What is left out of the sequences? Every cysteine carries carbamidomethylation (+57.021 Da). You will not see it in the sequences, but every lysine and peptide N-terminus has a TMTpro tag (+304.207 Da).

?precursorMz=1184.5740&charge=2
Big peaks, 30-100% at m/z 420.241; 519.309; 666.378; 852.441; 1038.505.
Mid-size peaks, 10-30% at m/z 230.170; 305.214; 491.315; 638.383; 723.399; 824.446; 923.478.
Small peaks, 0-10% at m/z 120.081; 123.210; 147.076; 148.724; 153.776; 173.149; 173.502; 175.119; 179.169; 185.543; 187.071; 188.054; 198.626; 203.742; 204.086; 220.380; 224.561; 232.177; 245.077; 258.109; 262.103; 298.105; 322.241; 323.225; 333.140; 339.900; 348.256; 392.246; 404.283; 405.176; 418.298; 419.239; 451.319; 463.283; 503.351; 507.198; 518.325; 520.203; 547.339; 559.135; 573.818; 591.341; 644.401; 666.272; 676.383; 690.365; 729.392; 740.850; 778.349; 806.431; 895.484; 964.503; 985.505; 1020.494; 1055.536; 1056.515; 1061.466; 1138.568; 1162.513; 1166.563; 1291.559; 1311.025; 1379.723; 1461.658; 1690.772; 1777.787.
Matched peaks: y1 +R 175.119, y4 +CGD 507.198, y7 +SAL 778.349, y10 +GPE 1061.466, y11 +T 1162.513, y12 +E 1291.559, y14 +GL 1461.658, y16 +QT 1690.772, y17 +S 1777.787, b1 +S 392.246, b2 +A 463.283, b3 +Q 591.341, b5 +SQ 806.431, b7 +TG 964.503, tag ion 305.214
Candidate: SAQSQTGLETGPESALCGDR, high
Monoisotopic mass: 2367.1297 Da
Explained intensity: 7%
Bond coverage: 13 of 19
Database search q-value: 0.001
From protein: Consortin, connexin sorting protein (Cnst, A0A8I5ZKG8)
Protein positions: 555-574
Protein's organism: Rattus norvegicus
Neutral mass: 2367.133 Da
Order not shown by the fragments: G11-E13, S14-L16, C17-D19

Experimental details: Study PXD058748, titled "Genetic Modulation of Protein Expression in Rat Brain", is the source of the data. Organism: Rattus norvegicus. Conditions of this sample: material: whole brain. Enzymatic digestion was performed using trypsin. Recorded with HCD fragmentation (instrument: Orbitrap Fusion).